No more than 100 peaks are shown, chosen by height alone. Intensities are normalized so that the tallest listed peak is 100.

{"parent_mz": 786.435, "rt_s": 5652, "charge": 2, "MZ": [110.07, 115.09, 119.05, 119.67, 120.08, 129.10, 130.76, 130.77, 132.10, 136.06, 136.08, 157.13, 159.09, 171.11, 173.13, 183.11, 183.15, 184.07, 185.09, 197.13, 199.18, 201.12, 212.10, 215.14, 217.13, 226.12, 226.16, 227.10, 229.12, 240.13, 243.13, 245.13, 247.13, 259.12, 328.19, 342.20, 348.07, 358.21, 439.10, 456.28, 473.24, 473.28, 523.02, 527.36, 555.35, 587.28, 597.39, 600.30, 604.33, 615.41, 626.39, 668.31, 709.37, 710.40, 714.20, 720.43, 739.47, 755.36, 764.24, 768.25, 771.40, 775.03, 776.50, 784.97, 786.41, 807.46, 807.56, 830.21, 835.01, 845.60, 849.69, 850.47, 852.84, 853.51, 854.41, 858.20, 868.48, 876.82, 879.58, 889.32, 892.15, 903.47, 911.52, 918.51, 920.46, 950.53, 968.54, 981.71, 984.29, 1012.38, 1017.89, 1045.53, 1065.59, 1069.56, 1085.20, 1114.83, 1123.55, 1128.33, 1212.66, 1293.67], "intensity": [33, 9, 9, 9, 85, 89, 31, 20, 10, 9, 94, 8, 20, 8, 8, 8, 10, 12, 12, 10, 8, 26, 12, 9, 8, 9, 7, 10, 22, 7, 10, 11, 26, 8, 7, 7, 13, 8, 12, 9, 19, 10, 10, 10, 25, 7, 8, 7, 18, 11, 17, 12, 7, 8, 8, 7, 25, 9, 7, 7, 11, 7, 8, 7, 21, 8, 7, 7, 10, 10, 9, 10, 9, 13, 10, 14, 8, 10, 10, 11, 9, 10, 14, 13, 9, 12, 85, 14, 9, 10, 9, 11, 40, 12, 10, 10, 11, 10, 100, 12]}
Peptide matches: {"KVDIVAINDPFIDL": "near certain"}
PTMs: none
Chemical formula: C73H118N16O22
Calculated mass: 1570.8607 Da
Explained intensity: 35%
Organism: Homo sapiens
Precursor neutral mass: 1570.855 Da
Residues the ladder does not order: K1-I4
Annotation:
120.08 → F immonium
132.10 → y1
229.12 → y2-H2O
247.13 → y2
328.19 → internal VDI
342.20 → y3-H2O
358.21 → internal PFI
456.28 → b4
473.24 → internal DPFI
527.36 → a5
555.35 → b5
604.33 → y5
626.39 → b6
739.47 → b7
853.51 → b8
950.53 → b9-H2O
968.54 → b9
1065.59 → b10
1212.66 → b11

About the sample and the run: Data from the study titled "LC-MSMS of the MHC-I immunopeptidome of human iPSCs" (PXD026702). The analysed material came from Homo sapiens. Experimental condition: strain: Fibro-iPSC; material: cells; treatment: untreated; extract: MHC class I immunoprecipitation (W6/32). Take into account that no protease digestion was applied to these peptides. The measurements were made on Q Exactive HF.